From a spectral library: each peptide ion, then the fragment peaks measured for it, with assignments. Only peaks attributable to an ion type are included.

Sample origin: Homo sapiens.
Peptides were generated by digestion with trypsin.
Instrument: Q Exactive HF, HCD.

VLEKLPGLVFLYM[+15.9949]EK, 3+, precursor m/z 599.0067
```text
(586.253,999) [y4]
(850.542,698) [b8]
(782.402,676) [y6-CH4SO]
(129.102,649) [y1-H2O]
(846.403,630) [y6]
(699.336,603) [y5]
(185.165,590) [a2]
(737.449,410) [b7]
(268.165,400) [int. LPG]
(635.338,395) [y5-CH4SO]
(136.076,392) [imm. Y]
(522.254,385) [y4-CH4SO]
(155.082,323) [int. PG]
(147.112,311) [y1]
(213.160,298) [b2]
(371.230,258) [int. LEK]
(949.601,254) [b9]
(423.191,164) [y3]
(233.166,163) [int. FL-CO]
(583.384,163) [b5]
(258.145,154) [y2-H2O]
(130.087,137) [y1-NH3]
(359.193,132) [y3-CH4SO]
(470.298,130) [b4]
(367.235,122) [int. PGLV]
(1148.628,117) [y10-CH4SO]
(261.160,92) [int. FL]
(130.066,90) [y2-NH3 2+]
```
How sure: confident, 99%

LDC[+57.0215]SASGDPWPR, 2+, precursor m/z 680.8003
```text
(555.304,999) [y4]
(133.043,258) [imm. C(cam)]
(972.454,212) [y9]
(814.387,207) [y7]
(885.420,160) [y8]
(272.173,144) [y2]
(175.118,135) [y1]
(727.354,78) [y6]
(229.118,74) [b2]
(201.123,41) [a2]
(276.064,41) [int. DC[+57.0215]]
(1247.510,35) [y11]
(389.148,35) [b3]
(248.069,33) [int. C[+57.0215]S]
(319.107,31) [int. C[+57.0215]SA]
(301.095,30) [int. C[+57.0215]SA-H2O]
(216.098,27) [int. ASG]
(255.145,22) [y2-NH3]
(230.059,21) [int. C[+57.0215]S-H2O]
```
How sure: confident, 99%

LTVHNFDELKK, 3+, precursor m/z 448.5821
```text
(129.102,999) [y1-H2O]
(110.071,689) [imm. H]
(451.265,639) [b4]
(120.081,630) [imm. F]
(515.771,508) [y8 2+]
(147.113,403) [y1]
(130.086,310) [y1-NH3]
(893.468,259) [y7]
(215.139,199) [b2]
(187.144,182) [a2]
(275.208,108) [y2]
(197.127,90) [b2-H2O]
(1030.538,86) [y8]
(632.357,86) [y5]
(779.420,83) [y6]
(694.371,77) [b6-H2O]
(514.202,70) [int. HNFD]
(102.055,68) [imm. E]
(351.174,65) [int. VHN]
(517.329,61) [y4]
```
How sure: confident, 99%